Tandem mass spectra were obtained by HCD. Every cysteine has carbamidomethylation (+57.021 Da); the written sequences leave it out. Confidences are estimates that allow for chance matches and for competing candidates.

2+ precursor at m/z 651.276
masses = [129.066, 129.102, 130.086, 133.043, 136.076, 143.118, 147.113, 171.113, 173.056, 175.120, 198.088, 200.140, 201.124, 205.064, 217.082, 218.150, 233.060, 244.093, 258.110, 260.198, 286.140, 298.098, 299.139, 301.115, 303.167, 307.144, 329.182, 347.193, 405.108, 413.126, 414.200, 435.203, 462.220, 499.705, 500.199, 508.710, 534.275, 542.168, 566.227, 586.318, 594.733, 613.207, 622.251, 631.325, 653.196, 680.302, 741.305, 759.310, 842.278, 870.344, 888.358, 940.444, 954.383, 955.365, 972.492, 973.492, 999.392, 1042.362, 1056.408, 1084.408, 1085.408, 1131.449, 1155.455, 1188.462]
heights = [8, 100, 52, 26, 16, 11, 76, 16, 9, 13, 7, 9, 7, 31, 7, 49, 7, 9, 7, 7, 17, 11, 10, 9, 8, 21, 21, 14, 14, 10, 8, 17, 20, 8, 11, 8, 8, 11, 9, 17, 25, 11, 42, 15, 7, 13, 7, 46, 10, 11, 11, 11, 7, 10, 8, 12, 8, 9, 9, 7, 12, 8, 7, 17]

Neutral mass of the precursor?
The neutral mass is 1300.537 Da, from (m/z − 1.00728) × 2.

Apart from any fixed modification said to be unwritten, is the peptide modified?
Yes, it has deamidation on Q5.

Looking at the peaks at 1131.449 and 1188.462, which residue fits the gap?
The gap is 57.013, which matches glycine (G), residue mass 57.021.

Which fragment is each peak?
ion	m/z
y1 +K	147.11
y2 +A	218.15
y3 +E	347.19
y4 +D	462.22
y5 +C	622.25
y6 +H	759.31
y7 +Q[Deamidated]	888.36
y8^2 +Q	508.71
y9 +D	1131.45
y9^2	566.23
y10 +G	1188.46
y10^2	594.73
b2 +LG	171.11
b3 +D	286.14
b4 +Q	414.20
b6 +Q[Deamidated]H	680.30
b8 +CD	955.37
b9 +E	1084.41
y1-H2O	129.10
y1-NH3	130.09
y2-H2O	200.14
y2-NH3	201.12
y3-H2O	329.18
y6-H2O	741.31
y7-H2O	870.34
y8-NH3	999.39
y8-H2O^2	499.71
y8-NH3^2	500.20
a2	143.12
a9	1056.41
int GD	173.06
int DQ	244.09
int QQ[Deamidated]	258.11
int HC	298.10
int GDQ	301.12
int CDE	405.11
int HCD	413.13
int Q[Deamidated]HCD	542.17
immonium C(cam)	133.04

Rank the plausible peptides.
LGDQQ[Deamidated]HCDEAK
Probability: 98%

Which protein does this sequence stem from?
Large ribosomal subunit protein uL1 (RPL10A, P62906), residues 68 to 78.

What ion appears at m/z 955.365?
mz=955.365; ion=b8; description=the first 8 residues (LGDQQHCD), charge 1+

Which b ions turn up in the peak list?
b2, b3, b4, b6, b8 and b9.